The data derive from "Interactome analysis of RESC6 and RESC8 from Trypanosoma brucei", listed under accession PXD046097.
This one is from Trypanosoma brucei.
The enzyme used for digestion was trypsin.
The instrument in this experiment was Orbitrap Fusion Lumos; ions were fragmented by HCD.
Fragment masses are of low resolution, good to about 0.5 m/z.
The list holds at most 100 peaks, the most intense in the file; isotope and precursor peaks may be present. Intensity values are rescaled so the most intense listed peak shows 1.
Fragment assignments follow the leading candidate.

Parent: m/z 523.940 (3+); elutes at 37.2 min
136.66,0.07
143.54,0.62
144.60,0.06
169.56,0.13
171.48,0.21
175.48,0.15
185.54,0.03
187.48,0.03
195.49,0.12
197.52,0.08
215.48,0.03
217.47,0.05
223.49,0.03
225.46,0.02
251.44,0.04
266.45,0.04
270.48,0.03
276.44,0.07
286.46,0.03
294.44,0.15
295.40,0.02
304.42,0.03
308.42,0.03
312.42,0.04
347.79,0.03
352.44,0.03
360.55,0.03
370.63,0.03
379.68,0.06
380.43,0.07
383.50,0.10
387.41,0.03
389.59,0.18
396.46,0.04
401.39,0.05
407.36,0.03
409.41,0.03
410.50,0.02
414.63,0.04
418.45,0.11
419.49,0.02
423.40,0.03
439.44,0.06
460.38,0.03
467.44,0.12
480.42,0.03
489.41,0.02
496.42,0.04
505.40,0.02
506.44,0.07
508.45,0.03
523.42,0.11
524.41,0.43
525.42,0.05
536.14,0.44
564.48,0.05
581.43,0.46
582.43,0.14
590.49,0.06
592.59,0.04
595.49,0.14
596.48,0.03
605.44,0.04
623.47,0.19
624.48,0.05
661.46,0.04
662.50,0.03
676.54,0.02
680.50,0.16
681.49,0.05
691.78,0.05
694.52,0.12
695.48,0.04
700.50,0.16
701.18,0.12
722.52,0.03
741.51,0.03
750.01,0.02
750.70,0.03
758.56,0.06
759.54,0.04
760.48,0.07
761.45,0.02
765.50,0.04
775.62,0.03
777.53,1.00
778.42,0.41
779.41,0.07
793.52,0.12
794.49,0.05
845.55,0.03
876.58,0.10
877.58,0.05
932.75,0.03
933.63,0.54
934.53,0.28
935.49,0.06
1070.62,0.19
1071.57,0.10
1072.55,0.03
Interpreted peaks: 418.45 y3; 581.43 y4; 680.50 y5; 777.53 y6; 876.58 y7; 933.63 y8; 1070.62 y9; 536.14 y9²⁺; 592.59 y10²⁺; 700.50 y12²⁺; 750.01 y13²⁺; 387.41 b4; 694.52 b7; 347.79 b7²⁺; 793.52 b8; 760.48 y6-NH3; 389.59 y6²⁺ or y10-H2O³⁺; 467.44 y8²⁺ or y12³⁺; 419.49 y3 iso1; 582.43 y4 iso1; 681.49 y5 iso1; 695.48 b7 iso1; 761.45 y6-NH3 iso1; 778.42 y6 iso1; 794.49 b8 iso1; 877.58 y7 iso1; 934.53 y8 iso1; 1071.57 y9 iso1
Interpretation: AVDTIHGVPVYNER
Reliability: very strong, 99%
Mods: none
Elemental formula: C69H108N20O22
Cleavages seen: 10 of 13
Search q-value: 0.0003
Neutral mass: 1568.798 Da
Order taken from the database: D3-T4, N12-R14